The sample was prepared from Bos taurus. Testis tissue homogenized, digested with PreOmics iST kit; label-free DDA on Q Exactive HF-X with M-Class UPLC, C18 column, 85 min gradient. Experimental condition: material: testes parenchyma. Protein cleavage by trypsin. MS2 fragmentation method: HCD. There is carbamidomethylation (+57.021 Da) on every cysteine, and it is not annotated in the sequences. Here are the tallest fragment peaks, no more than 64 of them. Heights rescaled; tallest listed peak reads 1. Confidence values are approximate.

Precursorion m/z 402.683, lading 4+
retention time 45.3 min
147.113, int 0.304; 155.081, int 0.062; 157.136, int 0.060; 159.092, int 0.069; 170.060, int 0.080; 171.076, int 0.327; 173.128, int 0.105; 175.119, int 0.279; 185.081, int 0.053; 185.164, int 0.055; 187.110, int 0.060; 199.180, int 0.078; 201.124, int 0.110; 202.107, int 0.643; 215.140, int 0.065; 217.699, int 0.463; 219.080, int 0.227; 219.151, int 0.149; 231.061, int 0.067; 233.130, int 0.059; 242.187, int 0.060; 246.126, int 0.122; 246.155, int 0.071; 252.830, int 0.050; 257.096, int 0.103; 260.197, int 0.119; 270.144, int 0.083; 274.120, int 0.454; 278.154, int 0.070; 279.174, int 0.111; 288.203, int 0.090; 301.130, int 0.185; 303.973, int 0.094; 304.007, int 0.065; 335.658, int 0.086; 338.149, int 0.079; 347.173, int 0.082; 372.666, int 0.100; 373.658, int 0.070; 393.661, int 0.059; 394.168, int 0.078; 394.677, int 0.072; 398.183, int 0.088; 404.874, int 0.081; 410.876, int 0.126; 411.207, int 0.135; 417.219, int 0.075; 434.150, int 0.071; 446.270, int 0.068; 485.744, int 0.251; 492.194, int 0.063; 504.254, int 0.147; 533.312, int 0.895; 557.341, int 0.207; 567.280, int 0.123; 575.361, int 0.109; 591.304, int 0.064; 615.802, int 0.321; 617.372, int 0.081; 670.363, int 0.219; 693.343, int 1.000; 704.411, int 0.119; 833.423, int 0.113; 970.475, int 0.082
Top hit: MDMPYHYHSSLAR - 0.99
Backbone bonds with an ion: 9 of 12
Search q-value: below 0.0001
From protein: Alpha-N-acetylgalactosaminidase (NAGA, Q58DH9)
Protein's organism: Bos taurus
Stretches of unproven order: M1-M3, S10-L11
What each peak is:
147.113, int 0.304 "?"; 155.081, int 0.062 "?"; 157.136, int 0.060 "?"; 159.092, int 0.069 "?"; 170.060, int 0.080 "?"; 171.076, int 0.327 "?"; 173.128, int 0.105 "?"; 175.119, int 0.279 "y1"; 185.081, int 0.053 "?"; 185.164, int 0.055 "?"; 187.110, int 0.060 "?"; 199.180, int 0.078 "?"; 201.124, int 0.110 "?"; 202.107, int 0.643 "?"; 215.140, int 0.065 "?"; 217.699, int 0.463 "?"; 219.080, int 0.227 "a2"; 219.151, int 0.149 "?"; 231.061, int 0.067 "?"; 233.130, int 0.059 "?"; 242.187, int 0.060 "?"; 246.126, int 0.122 "?"; 246.155, int 0.071 "y2"; 252.830, int 0.050 "?"; 257.096, int 0.103 "?"; 260.197, int 0.119 "?"; 270.144, int 0.083 "?"; 274.120, int 0.454 "?"; 278.154, int 0.070 "?"; 279.174, int 0.111 "?"; 288.203, int 0.090 "?"; 301.130, int 0.185 "?"; 303.973, int 0.094 "?"; 304.007, int 0.065 "?"; 335.658, int 0.086 "?"; 338.149, int 0.079 "?"; 347.173, int 0.082 "?"; 372.666, int 0.100 "?"; 373.658, int 0.070 "?"; 393.661, int 0.059 "?"; 394.168, int 0.078 "?"; 394.677, int 0.072 "?"; 398.183, int 0.088 "precursor-H2O 4+"; 404.874, int 0.081 "?"; 410.876, int 0.126 "y10 3+"; 411.207, int 0.135 "y10 3+ isotope"; 417.219, int 0.075 "y7 2+"; 434.150, int 0.071 "?"; 446.270, int 0.068 "y4"; 485.744, int 0.251 "y8 2+"; 492.194, int 0.063 "?"; 504.254, int 0.147 "?"; 533.312, int 0.895 "y5"; 557.341, int 0.207 "?"; 567.280, int 0.123 "y9 2+"; 575.361, int 0.109 "?"; 591.304, int 0.064 "?"; 615.802, int 0.321 "y10 2+"; 617.372, int 0.081 "?"; 670.363, int 0.219 "y6"; 693.343, int 1.000 "?"; 704.411, int 0.119 "?"; 833.423, int 0.113 "y7"; 970.475, int 0.082 "y8"